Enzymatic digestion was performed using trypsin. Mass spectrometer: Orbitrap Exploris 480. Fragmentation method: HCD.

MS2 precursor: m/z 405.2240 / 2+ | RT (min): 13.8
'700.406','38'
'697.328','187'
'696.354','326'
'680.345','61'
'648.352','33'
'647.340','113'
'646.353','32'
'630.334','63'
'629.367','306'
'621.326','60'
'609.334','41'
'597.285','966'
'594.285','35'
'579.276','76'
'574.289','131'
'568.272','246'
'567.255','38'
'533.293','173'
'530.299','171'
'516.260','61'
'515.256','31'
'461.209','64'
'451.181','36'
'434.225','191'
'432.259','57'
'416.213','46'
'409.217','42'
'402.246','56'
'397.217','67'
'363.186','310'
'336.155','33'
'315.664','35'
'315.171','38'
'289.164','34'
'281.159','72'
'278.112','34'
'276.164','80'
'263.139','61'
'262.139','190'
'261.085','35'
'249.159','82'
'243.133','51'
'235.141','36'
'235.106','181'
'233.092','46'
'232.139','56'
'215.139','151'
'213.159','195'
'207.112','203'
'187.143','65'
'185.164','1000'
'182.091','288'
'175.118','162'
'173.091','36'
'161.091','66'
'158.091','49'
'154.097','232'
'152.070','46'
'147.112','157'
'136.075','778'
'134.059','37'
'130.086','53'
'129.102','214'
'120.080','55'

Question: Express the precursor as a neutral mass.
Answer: With 1.00728 as the proton mass, (m/z − 1.00728) × 2 = 808.433 Da.

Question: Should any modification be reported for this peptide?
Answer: None to report.

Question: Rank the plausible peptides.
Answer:
1) IVYATDK (confidence 99%)

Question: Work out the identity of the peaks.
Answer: 147.112 is y1; 262.139 is y2; 363.186 is y3; 434.225 is y4; 597.285 is y5; 696.354 is y6; 213.159 is b2; 129.102 is y1-H2O; 130.086 is y1-NH3; 416.213 is y4-H2O; 579.276 is y5-H2O; 530.299 is b5-H2O; 185.164 is a2; 173.091 is internal AT; 207.112 is internal YA-CO; 235.106 is internal YA; 263.139 is internal VY; 336.155 is internal YAT; 451.181 is internal YATD; 136.075 is Imm-Y

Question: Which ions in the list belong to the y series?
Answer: y1, y2, y3, y4, y5 and y6.